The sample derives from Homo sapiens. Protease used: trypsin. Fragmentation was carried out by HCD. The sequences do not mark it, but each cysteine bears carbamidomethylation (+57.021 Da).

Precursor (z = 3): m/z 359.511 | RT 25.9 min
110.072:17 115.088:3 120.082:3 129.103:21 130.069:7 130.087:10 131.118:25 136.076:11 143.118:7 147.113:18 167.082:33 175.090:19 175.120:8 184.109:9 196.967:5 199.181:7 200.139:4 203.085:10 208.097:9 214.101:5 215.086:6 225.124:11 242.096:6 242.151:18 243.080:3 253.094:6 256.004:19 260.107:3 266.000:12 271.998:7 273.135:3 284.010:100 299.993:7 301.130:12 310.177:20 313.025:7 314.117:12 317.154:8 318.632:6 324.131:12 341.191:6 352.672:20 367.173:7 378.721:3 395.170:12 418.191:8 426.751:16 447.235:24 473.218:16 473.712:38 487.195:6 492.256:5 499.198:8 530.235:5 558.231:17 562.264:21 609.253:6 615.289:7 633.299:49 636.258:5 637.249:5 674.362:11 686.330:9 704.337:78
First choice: LQMAADHYK
Match confidence: 99%
Mods: none | Monoisotopic mass: 1075.5121 Da | Species: Homo sapiens | Observed mass: 1075.511 Da | Order not shown by the fragments: L1-Q2
Ion assignments:
110.072 17 imm(H)
115.088 3 n/a
120.082 3 n/a
129.103 21 y1-H2O
130.069 7 n/a
130.087 10 y1-NH3
131.118 25 n/a
136.076 11 imm(Y)
143.118 7 n/a
147.113 18 y1
167.082 33 n/a
175.090 19 internal MA-CO
175.120 8 n/a
184.109 9 n/a
196.967 5 n/a
199.181 7 n/a
200.139 4 n/a
203.085 10 internal MA
208.097 9 n/a
214.101 5 n/a
215.086 6 n/a
225.124 11 b2-NH3
242.096 6 n/a
242.151 18 b2
243.080 3 n/a
253.094 6 internal DH
256.004 19 n/a
260.107 3 internal QM
266.000 12 n/a
271.998 7 n/a
273.135 3 internal HY-CO
284.010 100 n/a
299.993 7 n/a
301.130 12 internal HY
310.177 20 y2
313.025 7 n/a
314.117 12 n/a
317.154 8 y5++
318.632 6 n/a
324.131 12 internal ADH
341.191 6 n/a
352.672 20 y6++
367.173 7 n/a
378.721 3 n/a
395.170 12 internal AADH
418.191 8 y7++
426.751 16 n/a
447.235 24 y3
473.218 16 y8-H2O++
473.712 38 y8-NH3++
487.195 6 internal ADHY
492.256 5 n/a
499.198 8 n/a
530.235 5 n/a
558.231 17 n/a
562.264 21 y4
609.253 6 n/a
615.289 7 y5-H2O
633.299 49 y5
636.258 5 n/a
637.249 5 n/a
674.362 11 n/a
686.330 9 y6-H2O
704.337 78 y6